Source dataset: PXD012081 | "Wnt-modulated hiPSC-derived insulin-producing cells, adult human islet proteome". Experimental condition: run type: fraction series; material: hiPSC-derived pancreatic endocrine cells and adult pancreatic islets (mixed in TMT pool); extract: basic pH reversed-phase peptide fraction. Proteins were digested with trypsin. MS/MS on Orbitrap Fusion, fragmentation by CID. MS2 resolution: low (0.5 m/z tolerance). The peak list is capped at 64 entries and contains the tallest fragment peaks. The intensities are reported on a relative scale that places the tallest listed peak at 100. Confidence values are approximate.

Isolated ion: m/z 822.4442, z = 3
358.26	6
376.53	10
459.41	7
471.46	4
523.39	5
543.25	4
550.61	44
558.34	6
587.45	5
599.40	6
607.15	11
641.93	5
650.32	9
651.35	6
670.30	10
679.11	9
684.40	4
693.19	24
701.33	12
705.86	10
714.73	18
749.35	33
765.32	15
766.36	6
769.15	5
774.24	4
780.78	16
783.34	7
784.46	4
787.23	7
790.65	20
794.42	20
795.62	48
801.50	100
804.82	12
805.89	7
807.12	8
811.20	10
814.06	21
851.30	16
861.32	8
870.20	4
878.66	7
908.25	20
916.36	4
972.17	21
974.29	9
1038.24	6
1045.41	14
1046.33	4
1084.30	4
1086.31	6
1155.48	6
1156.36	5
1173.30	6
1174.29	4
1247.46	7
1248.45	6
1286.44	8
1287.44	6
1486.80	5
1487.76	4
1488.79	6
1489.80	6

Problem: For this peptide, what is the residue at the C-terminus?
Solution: K = lysine.

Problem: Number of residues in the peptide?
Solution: Residue count: 14.

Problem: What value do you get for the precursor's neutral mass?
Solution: Result 2464.311 Da; calc: (m/z − 1.00728) × 3.

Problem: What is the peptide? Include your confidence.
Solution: [TMT6plex]-K[TMT6plex]FSYDLSQC[Carbamidomethyl]INQM[Oxidation]K[TMT6plex] (99%)

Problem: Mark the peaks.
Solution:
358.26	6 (y1-H2O)
376.53	10 (y1)
459.41	7 (?)
471.46	4 (?)
523.39	5 (y2)
543.25	4 (?)
550.61	44 (b5^2)
558.34	6 (?)
587.45	5 (b1)
599.40	6 (?)
607.15	11 (b6^2)
641.93	5 (?)
650.32	9 (b7^2)
651.35	6 (?)
670.30	10 (?)
679.11	9 (?)
684.40	4 (?)
693.19	24 (?)
701.33	12 (?)
705.86	10 (b8-NH3^2 or b8-H2O^2)
714.73	18 (b8^2)
749.35	33 (?)
765.32	15 (y4)
766.36	6 (y4 M+1)
769.15	5 (?)
774.24	4 (?)
780.78	16 (?)
783.34	7 (?)
784.46	4 (?)
787.23	7 (?)
790.65	20 (?)
794.42	20 (b9^2)
795.62	48 (?)
801.50	100 (?)
804.82	12 (?)
805.89	7 (?)
807.12	8 (?)
811.20	10 (?)
814.06	21 (y11-H2O^2)
851.30	16 (b10^2)
861.32	8 (?)
870.20	4 (?)
878.66	7 (y5)
908.25	20 (b11^2)
916.36	4 (?)
972.17	21 (b12^2)
974.29	9 (?)
1038.24	6 (?)
1045.41	14 (b13^2)
1046.33	4 (?)
1084.30	4 (?)
1086.31	6 (?)
1155.48	6 (?)
1156.36	5 (?)
1173.30	6 (?)
1174.29	4 (?)
1247.46	7 (?)
1248.45	6 (?)
1286.44	8 (?)
1287.44	6 (?)
1486.80	5 (?)
1487.76	4 (?)
1488.79	6 (?)
1489.80	6 (?)

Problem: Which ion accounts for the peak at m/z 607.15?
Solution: The peak at m/z 607.15 belongs to b6^2, i.e. the first 6 residues (KFSYDL), charge 2+.

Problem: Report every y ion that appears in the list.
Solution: y1, y2, y4 and y5.

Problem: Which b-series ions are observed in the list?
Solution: b1, b5, b6, b7, b8, b9, b10, b11, b12 and b13.

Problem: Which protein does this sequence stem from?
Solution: Golgi membrane protein 1 (GOLM1, Q8NBJ4), residues 151 to 164.